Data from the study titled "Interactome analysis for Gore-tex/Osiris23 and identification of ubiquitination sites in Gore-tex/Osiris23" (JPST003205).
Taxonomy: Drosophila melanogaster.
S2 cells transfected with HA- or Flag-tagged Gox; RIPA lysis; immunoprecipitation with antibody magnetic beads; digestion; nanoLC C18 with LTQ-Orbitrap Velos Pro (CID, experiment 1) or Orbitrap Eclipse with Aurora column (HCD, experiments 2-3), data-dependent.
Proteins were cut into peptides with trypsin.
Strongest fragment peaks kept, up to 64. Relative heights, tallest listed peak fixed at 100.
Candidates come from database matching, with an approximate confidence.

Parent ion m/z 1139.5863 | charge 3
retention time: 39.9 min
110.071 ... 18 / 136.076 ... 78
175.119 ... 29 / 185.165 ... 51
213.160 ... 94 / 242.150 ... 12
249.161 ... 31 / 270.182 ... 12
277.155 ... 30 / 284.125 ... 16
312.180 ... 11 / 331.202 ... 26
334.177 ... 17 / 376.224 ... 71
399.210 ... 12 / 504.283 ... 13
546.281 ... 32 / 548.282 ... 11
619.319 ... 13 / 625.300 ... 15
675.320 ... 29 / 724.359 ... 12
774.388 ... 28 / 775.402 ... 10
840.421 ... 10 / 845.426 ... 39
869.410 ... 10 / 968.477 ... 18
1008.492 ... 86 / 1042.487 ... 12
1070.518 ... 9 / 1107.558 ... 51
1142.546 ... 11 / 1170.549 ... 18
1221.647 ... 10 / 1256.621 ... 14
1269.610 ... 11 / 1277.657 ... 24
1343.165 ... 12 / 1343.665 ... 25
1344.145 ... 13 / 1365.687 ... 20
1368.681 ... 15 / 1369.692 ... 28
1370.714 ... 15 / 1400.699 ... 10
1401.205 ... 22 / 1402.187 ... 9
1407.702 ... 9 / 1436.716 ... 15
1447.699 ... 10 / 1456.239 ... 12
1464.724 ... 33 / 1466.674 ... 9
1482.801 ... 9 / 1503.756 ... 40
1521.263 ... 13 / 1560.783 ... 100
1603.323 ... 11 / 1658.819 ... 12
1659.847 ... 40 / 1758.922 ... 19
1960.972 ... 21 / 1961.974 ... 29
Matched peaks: y_1 +R = 175.119, y_2 +H = 312.180, y_3 +S = 399.210, y_4 +F = 546.281, y_5 +E = 675.320, y_6 +V = 774.388, y_7 +A = 845.426, y_8 +Y = 1008.492, y_9 +V = 1107.558, y_11 +GL = 1277.657, y_13 +PE = 1503.756, y_14 +G = 1560.783, y_15 +V = 1659.847, y_16 +V = 1758.922, y_18 +SD = 1960.972, y_27^2+ = 1400.699, y_29^2+ +GA = 1464.724, y_30^2+ +L = 1521.263, b_2 +VL = 213.160, b_3 +Y = 376.224, b_17 = 1658.819, a_2 = 185.165, LGA internal = 242.150, LY-28 internal = 249.161, GLV internal = 270.182, LY internal = 277.155, GPE internal = 284.125, YLG internal = 334.177, imm(H) = 110.071, imm(Y) = 136.076, y_27^2+ isotope = 1401.205, y_18 isotope = 1961.974
Potential peptides:
1. VLYLGAASGTTVSHVSDVVGPEGLVYAVEFSHR	99%
Mods: none | Calculated monoisotopic mass: 3415.7412 Da | Error: -1.2 ppm | Matched intensity: 72% | Cleavages seen: 19 of 32 | From protein: rRNA 2'-O-methyltransferase fibrillarin (Fib, Q9W1V3) | Protein positions: 188-220 | Species: Drosophila melanogaster | Order taken from the database: V1-L2, G5-A6, A7-V15, S16-D17, P21-E22, G23-L24